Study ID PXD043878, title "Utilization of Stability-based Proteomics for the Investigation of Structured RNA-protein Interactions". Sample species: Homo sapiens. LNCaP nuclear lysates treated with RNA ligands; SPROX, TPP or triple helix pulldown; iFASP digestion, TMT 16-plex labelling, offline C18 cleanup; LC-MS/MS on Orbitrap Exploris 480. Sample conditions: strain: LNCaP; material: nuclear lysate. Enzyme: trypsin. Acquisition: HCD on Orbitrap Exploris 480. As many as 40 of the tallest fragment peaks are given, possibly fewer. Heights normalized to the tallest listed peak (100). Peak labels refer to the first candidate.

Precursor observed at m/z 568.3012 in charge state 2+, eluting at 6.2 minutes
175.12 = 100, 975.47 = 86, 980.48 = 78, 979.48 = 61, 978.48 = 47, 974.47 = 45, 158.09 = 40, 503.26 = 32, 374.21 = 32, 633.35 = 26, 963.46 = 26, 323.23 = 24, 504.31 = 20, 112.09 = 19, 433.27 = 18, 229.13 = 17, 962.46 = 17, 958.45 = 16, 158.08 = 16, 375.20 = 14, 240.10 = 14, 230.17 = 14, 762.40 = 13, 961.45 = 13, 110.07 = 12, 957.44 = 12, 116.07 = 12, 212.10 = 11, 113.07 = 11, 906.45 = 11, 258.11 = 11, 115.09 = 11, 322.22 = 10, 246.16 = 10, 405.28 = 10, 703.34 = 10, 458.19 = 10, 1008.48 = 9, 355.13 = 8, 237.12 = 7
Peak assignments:
* 175.12 = y1 +R
* 246.16 = y2 +A
* 374.21 = y3 +Q
* 503.26 = y4 +E
* 703.34 = y6 +AE
* 433.27 = b1 +[TMTpro]-Q
* 504.31 = b2 +A
* 633.35 = b3 +E
* 762.40 = b4 +E
* 158.09 = y1-NH3
* 229.13 = y2-NH3
* 405.28 = a1
* 458.19 = int AEEQ
* 112.09 = imm R-NH3
First choice: [TMTpro]-QAEEQAR - secure, 99%
Theoretical neutral mass: 1134.5954 Da | Mass error: -6.6 ppm | Explained intensity: 37% | Backbone bonds with an ion: 6 of 6 | Precursor neutral mass: 1134.588 Da | Order not fixed by the main ion series: none